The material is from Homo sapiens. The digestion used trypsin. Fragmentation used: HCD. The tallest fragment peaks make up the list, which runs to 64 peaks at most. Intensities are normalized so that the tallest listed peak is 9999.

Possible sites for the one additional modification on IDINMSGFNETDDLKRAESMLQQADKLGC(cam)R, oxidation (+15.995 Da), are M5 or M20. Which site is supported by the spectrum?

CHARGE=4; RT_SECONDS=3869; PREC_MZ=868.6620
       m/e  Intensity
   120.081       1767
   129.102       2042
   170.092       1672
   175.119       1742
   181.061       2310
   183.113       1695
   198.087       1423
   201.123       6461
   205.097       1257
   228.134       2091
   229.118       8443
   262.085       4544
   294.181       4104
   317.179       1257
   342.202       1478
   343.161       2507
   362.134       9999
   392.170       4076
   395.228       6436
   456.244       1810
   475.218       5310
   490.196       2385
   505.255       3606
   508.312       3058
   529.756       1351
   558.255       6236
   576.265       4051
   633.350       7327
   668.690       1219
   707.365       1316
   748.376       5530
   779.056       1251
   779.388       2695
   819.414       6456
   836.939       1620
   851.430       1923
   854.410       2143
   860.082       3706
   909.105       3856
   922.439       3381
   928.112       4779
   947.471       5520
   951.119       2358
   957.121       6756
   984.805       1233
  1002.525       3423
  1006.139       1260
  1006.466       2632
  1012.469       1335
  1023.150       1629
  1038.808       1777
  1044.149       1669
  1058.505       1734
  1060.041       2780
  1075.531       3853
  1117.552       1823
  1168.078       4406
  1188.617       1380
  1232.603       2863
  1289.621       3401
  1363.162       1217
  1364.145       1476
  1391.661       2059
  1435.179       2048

Supporting ion data: y24^3+ at 928.112, y25^3+ at 957.121 and y20^2+ at 1168.078. Fit: M5, not M20. IDINM(ox)SGFNETDDLKRAESMLQQADKLGC(cam)R, with M5 as the site.

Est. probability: 0.99
Annotated peaks:
229.118  b2
633.350  y5
957.121  y25^3+
201.123  a2
819.414  y7
748.376  y6
947.471  y8
928.112  y24^3+
262.085  internal-NM(ox)
1168.078  y20^2+
392.170  y3
909.105  y23^3+
1075.531  y9
860.082  y22^3+
505.255  y4
1002.525  y17^2+
1289.621  y22^2+
1232.603  y21^2+
1060.041  y18^2+
779.388  y20^3+ iso1
1006.466  y26^3+ iso1
343.161  internal-DIN
490.196  internal-DINM(ox)
228.134  internal-IN
1391.661  y24^2+
1435.179  y25^2+
1117.552  y19^2+
456.244  b4
120.081  imm F
175.119  y1
1058.505  y9-17
1044.149  y27^3+
342.202  b3
1188.617  y10
529.756  y9-17^2+
1006.139  y26^3+
205.097  internal-GF
317.179  y5^2+
779.056  y20^3+
668.690  y17^3+
1363.162  y23^2+